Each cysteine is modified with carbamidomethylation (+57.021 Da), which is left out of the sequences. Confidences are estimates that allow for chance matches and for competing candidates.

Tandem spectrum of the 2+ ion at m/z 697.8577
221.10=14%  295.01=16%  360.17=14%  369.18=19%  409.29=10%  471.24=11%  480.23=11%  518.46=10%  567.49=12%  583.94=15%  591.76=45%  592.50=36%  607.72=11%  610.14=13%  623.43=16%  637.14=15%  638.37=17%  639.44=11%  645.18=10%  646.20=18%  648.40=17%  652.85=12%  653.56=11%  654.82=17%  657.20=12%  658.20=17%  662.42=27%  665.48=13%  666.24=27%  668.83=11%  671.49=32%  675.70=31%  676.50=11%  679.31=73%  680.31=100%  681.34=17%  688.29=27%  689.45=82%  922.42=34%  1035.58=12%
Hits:
- VIFLGNNNQTM[+15.9949]K 90%
Chemical formula: C60H99N17O19S
Error: -1.1 ppm
Bonds covered: 5 of 11
Taxon: Mus musculus
Residues the ladder does not order: G5-N7, N8-K12
Fragment matches:
221.10=14% [?]  295.01=16% [?]  360.17=14% [b3]  369.18=19% [?]  409.29=10% [?]  471.24=11% [?]  480.23=11% [?]  518.46=10% [y9^2]  567.49=12% [?]  583.94=15% [?]  591.76=45% [y10^2]  592.50=36% [?]  607.72=11% [?]  610.14=13% [?]  623.43=16% [?]  637.14=15% [y5]  638.37=17% [?]  639.44=11% [?]  645.18=10% [?]  646.20=18% [?]  648.40=17% [y11^2]  652.85=12% [?]  653.56=11% [?]  654.82=17% [?]  657.20=12% [?]  658.20=17% [?]  662.42=27% [?]  665.48=13% [?]  666.24=27% [?]  668.83=11% [?]  671.49=32% [?]  675.70=31% [?]  676.50=11% [?]  679.31=73% [?]  680.31=100% [?]  681.34=17% [?]  688.29=27% [?]  689.45=82% [?]  922.42=34% [y8]  1035.58=12% [y9]

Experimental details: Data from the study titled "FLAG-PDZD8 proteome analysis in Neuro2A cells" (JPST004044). This one is from Mus musculus. Recorded for this sample: strain: Neuro2A; material: cells; extract: FLAG immunoprecipitate. enzyme=trypsin. Instrument of acquisition: LTQ Orbitrap. MS2 resolution: low (0.5 m/z tolerance).